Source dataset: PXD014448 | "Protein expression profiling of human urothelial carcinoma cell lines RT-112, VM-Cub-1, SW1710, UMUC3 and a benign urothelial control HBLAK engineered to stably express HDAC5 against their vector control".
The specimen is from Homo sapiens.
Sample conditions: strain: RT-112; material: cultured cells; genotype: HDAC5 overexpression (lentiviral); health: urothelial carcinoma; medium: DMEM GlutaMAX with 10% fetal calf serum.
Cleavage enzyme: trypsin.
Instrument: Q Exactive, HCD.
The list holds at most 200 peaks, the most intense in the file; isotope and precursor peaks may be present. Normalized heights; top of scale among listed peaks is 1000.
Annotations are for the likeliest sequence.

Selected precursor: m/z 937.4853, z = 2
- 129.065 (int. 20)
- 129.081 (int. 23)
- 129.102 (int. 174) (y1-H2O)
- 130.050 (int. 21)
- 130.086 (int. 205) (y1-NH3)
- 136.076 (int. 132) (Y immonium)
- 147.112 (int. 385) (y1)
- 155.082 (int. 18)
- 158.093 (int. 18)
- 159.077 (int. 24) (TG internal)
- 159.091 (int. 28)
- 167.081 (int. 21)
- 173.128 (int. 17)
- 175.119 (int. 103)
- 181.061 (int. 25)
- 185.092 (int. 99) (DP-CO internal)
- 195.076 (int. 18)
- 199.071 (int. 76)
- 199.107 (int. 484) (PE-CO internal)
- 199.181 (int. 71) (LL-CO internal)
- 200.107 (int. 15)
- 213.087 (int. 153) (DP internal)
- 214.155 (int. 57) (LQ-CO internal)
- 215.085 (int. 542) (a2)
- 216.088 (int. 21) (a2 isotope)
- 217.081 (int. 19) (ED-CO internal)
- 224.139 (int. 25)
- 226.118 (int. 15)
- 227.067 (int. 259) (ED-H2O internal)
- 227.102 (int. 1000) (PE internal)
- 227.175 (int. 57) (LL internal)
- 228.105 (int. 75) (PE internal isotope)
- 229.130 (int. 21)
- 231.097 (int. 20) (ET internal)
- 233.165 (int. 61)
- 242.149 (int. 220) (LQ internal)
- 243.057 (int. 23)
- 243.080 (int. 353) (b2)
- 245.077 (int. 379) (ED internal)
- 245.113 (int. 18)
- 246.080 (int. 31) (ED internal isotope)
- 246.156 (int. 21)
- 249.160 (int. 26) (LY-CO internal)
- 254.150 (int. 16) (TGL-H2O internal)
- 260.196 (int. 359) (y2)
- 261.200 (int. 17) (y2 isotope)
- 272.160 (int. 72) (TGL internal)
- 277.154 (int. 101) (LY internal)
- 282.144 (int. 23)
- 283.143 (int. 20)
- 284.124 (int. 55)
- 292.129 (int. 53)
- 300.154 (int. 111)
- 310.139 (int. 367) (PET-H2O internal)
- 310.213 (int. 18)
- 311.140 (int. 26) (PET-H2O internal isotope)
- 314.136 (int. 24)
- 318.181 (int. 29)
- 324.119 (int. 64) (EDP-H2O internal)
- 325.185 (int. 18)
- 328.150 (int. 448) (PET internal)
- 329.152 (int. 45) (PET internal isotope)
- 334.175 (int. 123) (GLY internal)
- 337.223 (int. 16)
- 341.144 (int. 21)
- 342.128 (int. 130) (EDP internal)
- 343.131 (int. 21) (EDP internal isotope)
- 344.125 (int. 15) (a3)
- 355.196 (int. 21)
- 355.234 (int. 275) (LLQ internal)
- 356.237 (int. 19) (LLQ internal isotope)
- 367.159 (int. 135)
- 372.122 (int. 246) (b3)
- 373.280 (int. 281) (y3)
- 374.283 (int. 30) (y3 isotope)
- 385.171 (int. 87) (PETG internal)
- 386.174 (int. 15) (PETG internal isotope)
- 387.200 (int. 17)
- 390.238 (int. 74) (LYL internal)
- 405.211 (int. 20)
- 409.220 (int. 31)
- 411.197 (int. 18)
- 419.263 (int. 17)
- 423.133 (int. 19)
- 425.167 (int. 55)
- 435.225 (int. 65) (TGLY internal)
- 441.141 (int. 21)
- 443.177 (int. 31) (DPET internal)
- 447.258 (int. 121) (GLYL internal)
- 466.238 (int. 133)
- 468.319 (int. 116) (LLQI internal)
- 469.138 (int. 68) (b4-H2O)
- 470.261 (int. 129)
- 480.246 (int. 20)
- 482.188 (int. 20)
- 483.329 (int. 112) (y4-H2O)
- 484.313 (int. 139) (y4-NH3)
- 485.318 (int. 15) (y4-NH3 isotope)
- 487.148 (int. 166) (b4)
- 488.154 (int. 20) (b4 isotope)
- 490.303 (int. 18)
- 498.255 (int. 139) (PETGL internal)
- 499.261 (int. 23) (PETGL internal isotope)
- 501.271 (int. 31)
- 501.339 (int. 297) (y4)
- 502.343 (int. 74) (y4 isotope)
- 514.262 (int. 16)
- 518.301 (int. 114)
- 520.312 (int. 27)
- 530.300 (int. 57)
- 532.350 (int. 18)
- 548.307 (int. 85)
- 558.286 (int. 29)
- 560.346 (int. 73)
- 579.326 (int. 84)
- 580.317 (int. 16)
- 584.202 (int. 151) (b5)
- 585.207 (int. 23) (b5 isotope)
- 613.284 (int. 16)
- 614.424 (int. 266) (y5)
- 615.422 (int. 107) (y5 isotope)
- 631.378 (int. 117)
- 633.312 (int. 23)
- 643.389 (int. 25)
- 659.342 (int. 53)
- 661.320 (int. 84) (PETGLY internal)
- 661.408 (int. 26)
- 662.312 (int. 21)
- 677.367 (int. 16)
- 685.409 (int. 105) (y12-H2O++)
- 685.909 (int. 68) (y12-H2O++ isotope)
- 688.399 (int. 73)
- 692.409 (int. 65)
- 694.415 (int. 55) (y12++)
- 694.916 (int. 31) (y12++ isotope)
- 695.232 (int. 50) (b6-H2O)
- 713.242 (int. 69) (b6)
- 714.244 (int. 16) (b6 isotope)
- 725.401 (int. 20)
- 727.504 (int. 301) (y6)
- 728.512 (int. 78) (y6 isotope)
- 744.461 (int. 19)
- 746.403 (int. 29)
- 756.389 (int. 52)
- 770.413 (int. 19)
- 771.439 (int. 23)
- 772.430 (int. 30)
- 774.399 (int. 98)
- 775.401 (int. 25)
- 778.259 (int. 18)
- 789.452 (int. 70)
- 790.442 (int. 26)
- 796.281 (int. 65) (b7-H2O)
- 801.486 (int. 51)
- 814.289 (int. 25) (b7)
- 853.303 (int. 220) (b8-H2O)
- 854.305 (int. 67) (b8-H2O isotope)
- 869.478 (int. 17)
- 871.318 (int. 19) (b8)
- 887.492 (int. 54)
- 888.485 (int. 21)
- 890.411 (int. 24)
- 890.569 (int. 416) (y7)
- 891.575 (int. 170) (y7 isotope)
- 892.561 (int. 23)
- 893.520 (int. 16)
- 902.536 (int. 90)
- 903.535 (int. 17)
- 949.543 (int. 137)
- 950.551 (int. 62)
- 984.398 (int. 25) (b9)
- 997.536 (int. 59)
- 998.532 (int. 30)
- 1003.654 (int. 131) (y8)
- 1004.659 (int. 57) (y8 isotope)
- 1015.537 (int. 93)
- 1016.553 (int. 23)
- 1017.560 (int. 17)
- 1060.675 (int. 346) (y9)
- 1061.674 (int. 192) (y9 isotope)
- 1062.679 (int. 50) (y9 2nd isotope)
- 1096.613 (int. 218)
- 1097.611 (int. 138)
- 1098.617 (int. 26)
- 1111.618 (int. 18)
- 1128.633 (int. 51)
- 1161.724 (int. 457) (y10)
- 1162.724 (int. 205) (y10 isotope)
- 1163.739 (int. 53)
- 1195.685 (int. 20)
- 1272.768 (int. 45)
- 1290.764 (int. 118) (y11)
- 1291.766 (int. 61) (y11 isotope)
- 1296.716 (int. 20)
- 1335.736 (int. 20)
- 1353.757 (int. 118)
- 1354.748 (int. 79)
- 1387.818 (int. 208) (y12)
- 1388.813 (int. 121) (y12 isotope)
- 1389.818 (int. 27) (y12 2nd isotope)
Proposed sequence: C[+39.9949]VEDPETGLYLLQIIK
Posterior probability: 0.75
Lower-ranked matches: other (0.25)